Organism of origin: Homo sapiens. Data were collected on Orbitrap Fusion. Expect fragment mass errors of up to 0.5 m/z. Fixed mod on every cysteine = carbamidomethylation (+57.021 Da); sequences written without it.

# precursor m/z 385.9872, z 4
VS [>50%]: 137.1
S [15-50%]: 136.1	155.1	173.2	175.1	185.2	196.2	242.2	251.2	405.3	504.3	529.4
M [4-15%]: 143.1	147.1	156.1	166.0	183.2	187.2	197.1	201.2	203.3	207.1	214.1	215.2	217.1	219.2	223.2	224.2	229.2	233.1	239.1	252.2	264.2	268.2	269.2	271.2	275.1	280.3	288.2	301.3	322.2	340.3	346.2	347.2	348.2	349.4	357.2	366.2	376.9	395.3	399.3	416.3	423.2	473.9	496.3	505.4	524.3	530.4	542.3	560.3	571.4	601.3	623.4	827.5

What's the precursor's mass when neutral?
The expression (m/z − 1.00728) × 4 evaluates to 1539.920 Da.

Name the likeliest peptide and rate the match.
VK[+8.0142]LDIHTLAHHLK[+8.0142], 99%

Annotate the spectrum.
y1	155.1
y2	268.2
y3	405.3
y4	542.3
y7	827.5
b3	349.4
b3++	175.1
y1-H2O	137.1
y2-NH3	251.2
y4-H2O	524.3
y8-H2O++	473.9
b2-NH3	219.2

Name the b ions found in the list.
b3.

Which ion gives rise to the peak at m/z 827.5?
m/z 827.5 = y7; the last 7 residues (TLAHHLK), charge 1+.

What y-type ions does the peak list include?
y1, y2, y3, y4 and y7.